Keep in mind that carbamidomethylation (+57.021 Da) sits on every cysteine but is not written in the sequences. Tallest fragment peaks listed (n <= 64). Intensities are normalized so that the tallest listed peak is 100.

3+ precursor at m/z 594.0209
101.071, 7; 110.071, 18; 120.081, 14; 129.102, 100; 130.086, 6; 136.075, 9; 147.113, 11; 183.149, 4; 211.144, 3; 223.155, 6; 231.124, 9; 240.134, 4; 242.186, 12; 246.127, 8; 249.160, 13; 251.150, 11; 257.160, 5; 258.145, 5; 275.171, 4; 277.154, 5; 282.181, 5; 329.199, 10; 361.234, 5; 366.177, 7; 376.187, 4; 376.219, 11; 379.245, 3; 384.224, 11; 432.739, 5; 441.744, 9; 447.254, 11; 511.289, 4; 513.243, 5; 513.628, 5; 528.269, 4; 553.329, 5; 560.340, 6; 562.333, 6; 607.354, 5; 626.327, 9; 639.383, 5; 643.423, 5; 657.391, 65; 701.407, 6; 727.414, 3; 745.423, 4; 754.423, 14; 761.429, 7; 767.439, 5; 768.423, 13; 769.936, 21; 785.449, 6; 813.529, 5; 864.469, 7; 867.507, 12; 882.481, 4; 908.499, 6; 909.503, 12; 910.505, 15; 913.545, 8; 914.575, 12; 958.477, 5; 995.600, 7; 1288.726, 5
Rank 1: LKHLDFLKQPLATQK
Match confidence: 99%
Also possible: none
PTMs: none
Molecular formula: C83H138N22O21
Monoisotopic mass: 1779.0407 Da
Matched intensity: 76%
Bonds covered: 13 of 14
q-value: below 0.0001
Source protein: Microtubule-associated protein 1B (MAP1B, P46821)
Species: Homo sapiens
Observed mass: 1779.041 Da
Peak annotations:
- 101.07: imm Q
- 110.07: imm H
- 120.08: imm F
- 129.10: y1-H2O
- 130.09: y1-NH3
- 147.11: y1
- 183.15: int(PL-CO)
- 211.14: int(PL)
- 223.16: int(HL-CO)
- 242.19: b2
- 251.15: int(HL)
- 257.16: y2-H2O
- 258.15: y2-NH3
- 275.17: y2
- 282.18: int(PLA)
- 329.20: y6^2
- 361.23: b3-H2O
- 366.18: int(HLD)
- 376.19: int(LDF)
- 376.22: y3
- 379.25: b3
- 384.22: y7-H2O^2
- 447.25: y4
- 511.29: int(PLATQ)
- 513.24: int(HLDF)
- 513.63: y13^3
- 553.33: b9-H2O^2
- 560.34: y5
- 562.33: b9^2
- 607.35: b5
- 639.38: y6-H2O
- 657.39: y6
- 701.41: y12^2
- 754.42: b6
- 761.43: y13-NH3^2
- 767.44: y7-H2O
- 768.42: y7-NH3
- 769.94: y13^2
- 785.45: y7
- 867.51: b7
- 913.55: y8
- 995.60: b8
- 1288.73: y11

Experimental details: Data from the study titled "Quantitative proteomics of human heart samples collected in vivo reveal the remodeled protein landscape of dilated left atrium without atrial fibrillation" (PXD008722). Species of origin: Homo sapiens. Recorded for this sample: material: right atrium biopsy; clinical group: mitral valve regurgitation; fraction: 6. Enzymatic digestion was performed using trypsin. Acquisition details: instrument Q Exactive, fragmentation HCD.